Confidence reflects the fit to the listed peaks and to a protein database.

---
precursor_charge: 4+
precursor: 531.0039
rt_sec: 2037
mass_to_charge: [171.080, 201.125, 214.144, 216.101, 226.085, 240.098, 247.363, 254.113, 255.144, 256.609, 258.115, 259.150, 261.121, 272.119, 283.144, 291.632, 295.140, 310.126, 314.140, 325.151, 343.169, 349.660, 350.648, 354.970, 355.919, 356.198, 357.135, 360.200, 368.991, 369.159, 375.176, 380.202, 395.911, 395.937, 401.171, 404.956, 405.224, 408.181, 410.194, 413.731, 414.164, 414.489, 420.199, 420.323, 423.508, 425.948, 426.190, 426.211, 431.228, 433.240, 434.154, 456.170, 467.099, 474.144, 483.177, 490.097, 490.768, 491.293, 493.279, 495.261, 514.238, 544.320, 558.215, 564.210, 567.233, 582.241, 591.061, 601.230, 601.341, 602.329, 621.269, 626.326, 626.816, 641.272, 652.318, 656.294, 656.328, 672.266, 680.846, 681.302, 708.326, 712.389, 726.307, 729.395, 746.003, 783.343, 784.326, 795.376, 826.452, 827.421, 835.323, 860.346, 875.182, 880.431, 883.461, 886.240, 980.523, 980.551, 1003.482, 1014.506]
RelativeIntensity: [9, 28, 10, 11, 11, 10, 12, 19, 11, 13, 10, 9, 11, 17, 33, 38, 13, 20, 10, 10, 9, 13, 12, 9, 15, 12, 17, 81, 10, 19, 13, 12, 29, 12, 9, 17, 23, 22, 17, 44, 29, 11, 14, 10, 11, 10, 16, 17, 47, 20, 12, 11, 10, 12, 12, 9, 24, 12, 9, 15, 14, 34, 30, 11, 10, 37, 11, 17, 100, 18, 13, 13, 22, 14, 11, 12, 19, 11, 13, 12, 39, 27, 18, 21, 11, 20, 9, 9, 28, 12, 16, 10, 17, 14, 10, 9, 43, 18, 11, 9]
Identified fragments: 360.200 is y3 +GQR, 544.320 is y5 +IA, 601.341 is y6 +G, 729.395 is y7 +Q, 826.452 is y8 +P, 413.731 is y8++, 980.523 is y10 +PG, 490.768 is y10++, 626.326 is y13++ +P(ox)GT, 558.215 is b7, 726.307 is b9 +PA, 343.169 is y3-NH3, 240.098 is b3-H2O, 483.177 is b6-H2O, 414.164 is internal-P(ox)GADG
Potential peptides:
- GSP(ox)GADGPAGSP(ox)GTPGPQGIAGQR (prob. 35%)

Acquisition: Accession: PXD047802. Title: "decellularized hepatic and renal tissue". Taxonomy: Mus musculus. Protein digestion was performed with trypsin. Mass spectrometer used: impact II.